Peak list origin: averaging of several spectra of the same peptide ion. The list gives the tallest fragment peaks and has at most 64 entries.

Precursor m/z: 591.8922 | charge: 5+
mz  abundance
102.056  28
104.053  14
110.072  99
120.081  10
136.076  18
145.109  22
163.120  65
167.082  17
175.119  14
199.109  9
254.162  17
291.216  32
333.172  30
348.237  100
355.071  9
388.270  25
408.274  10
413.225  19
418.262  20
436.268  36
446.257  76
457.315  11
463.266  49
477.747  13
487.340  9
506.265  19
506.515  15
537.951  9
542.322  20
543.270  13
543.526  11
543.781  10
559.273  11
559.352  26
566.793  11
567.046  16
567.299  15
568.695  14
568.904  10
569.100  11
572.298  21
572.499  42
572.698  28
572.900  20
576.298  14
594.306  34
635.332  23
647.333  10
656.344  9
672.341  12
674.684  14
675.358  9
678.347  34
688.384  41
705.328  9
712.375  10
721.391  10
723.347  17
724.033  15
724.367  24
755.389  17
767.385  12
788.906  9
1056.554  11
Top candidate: [+144.1021]-GMIIEHEGDRPAS[+79.9663]K[+144.1021]TEIEMDGK[+144.1021]
Match confidence: 0.60
Could also be: [+144.1021]-GMIIEHEGDRPASK[+144.1021]T[+79.9663]EIEMDGK[+144.1021], 0.35
Marked peaks, assuming the first: [(102.06, "immonium E"), (104.05, "immonium M"), (110.07, "immonium H"), (145.11, "intact tag"), (254.16, "int. RP"), (291.22, "y1"), (333.17, "b2"), (348.24, "y2"), (413.23, "b6²⁺"), (418.26, "a3"), (446.26, "b3"), (463.27, "y3"), (477.75, "b7²⁺"), (572.30, "precursor-H3PO4⁵⁺"), (572.50, "precursor-H3PO4⁵⁺ iso1"), (572.70, "precursor-H3PO4⁵⁺ iso2"), (572.90, "precursor-H3PO4⁵⁺ iso3"), (576.30, "y4-H2O"), (594.31, "y4"), (688.38, "b5"), (723.35, "y5")]

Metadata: Taxon: Mus musculus. Method used for fragmentation: HCD.